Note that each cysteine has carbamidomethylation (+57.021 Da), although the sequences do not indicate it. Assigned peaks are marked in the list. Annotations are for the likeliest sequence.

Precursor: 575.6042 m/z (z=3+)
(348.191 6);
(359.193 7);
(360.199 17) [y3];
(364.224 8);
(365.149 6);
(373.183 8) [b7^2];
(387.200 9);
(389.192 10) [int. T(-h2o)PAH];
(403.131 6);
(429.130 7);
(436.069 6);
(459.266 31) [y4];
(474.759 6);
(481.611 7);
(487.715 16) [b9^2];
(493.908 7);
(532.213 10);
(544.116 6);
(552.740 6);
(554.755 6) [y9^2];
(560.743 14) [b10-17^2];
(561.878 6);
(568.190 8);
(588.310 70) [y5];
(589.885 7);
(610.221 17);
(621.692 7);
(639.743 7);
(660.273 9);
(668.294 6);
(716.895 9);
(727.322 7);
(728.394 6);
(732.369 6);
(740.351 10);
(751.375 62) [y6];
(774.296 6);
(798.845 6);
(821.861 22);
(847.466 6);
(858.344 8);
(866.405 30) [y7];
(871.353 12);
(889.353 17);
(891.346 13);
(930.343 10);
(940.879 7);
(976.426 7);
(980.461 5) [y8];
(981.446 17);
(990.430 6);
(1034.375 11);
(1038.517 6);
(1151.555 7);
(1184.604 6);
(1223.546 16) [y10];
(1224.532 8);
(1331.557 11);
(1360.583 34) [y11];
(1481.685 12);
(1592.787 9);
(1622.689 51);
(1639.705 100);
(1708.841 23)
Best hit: IT(-h2o)PAHDQNDYEVGQR
How sure: 85%
Competing matches: none
PTMs: dehydration on T2 | Formula: C73H109N23O26 | Theoretical neutral mass: 1723.7914 Da | Precursor mass error: -0.4 ppm | Explained intensity: 35% | Bond coverage: 9 of 14 | Protein match: Valine--tRNA ligase (Vars1, Q9Z1Q9) | Taxon: Mus musculus | Precursor neutral mass: 1723.791 Da | Stretches of unproven order: I1-A4, G13-R15

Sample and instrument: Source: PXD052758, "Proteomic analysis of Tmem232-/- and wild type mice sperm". This sample is of Mus musculus origin. Enzyme used for proteolysis: trypsin. The peptides were measured on timsTOF Pro. Peaks come from MaxQuant's processed lists, in which most multiply charged fragments are given as 1+.